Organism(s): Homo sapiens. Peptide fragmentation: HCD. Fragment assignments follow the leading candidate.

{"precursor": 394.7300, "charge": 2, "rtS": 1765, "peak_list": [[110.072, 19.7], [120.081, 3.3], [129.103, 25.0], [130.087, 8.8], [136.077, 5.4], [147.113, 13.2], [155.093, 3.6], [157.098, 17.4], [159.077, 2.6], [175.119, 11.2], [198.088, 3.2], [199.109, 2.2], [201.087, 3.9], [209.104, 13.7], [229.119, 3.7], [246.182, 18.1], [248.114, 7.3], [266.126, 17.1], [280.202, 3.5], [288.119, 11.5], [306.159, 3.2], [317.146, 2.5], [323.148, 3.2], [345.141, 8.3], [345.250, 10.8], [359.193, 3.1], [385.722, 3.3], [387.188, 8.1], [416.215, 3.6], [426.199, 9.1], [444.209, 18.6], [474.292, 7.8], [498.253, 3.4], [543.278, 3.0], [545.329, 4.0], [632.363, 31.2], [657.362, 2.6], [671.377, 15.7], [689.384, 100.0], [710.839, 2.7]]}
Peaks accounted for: y1 +K 147.113, y2 +V 246.182, y3 +V 345.250, y4 +E 474.292, y5 +A 545.329, y6 +S 632.363, y7 +G 689.384, b2 +VG 157.098, b5 +SAE 444.209, b6 +V 543.278, y1-NH3 130.087, y7-H2O 671.377, b5-H2O 426.199, a2 129.103, a5 416.215, p-H2O 2+ 385.722, internal SA 159.077, internal AE 201.087, internal EV 229.119, internal SAE 288.119, internal GSAE 345.141, internal SAEV 387.188
Suggested sequence: VGSAEVVK
ID confidence: near certain
PTMs: none | Theoretical neutral mass: 787.4440 Da | Explained intensity: 75% | Backbone bonds with an ion: 7 of 7 | Taxon: Homo sapiens | Measured neutral mass: 787.445 Da | Stretches of unproven order: none